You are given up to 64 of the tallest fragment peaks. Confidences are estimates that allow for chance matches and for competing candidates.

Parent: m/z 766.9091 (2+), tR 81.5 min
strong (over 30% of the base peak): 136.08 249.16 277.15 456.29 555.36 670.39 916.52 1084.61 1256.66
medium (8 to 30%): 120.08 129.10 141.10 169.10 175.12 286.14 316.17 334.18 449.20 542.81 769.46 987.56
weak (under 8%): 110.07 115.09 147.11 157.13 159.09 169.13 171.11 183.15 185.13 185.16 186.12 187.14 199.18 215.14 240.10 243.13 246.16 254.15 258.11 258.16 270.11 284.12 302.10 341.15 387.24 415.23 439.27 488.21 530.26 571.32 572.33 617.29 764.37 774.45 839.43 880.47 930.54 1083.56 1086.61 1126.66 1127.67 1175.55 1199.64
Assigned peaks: F immonium at 120.08; Y immonium at 136.08; int PA-CO at 141.10; int LA-CO at 157.13; int PA at 169.10; int LG at 171.11; y1+ at 175.12; int LA at 185.13; y2+ at 246.16; a2+ at 249.16; int GDP at 270.11; b2+ at 277.15; int DPA at 284.12; int LGD at 286.14; b3-H2O+ at 316.17; b3+ at 334.18; int GDPA at 341.15; int PAFV at 415.23; y4-NH3+ at 439.27; b4+ at 449.20; y4+ at 456.29; int PAFVD at 530.26; y10++ at 542.81; y5+ at 555.36; b6+ at 617.29; y6+ at 670.39; b7+ at 764.37; y7+ at 769.46; y8+ at 916.52; y9+ at 987.56; y10+ at 1084.61; y11+ at 1199.64; y12+ at 1256.66
Candidate sequences:
  YLGDPAFVDVPLAR: very strong, 99%
PTMs: none
Chemical formula: C72H109N17O20
Calculated monoisotopic mass: 1531.8035 Da
Precursor error: +0.1 ppm
Bond coverage: 11 of 13
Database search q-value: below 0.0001
Protein match: Glutathione hydrolase proenzyme (ggt, Q1DCI3)
Location: 342-355
Precursor neutral mass: 1531.804 Da
Order taken from the database: Y1-L2, P11-L12

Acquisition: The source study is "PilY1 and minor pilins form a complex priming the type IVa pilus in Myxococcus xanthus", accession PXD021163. The analysed material came from Myxococcus xanthus DK 1622. Sample details: strain: DK1622 derivative. Peptides were generated by digestion with trypsin. Spectra were acquired on Q Exactive.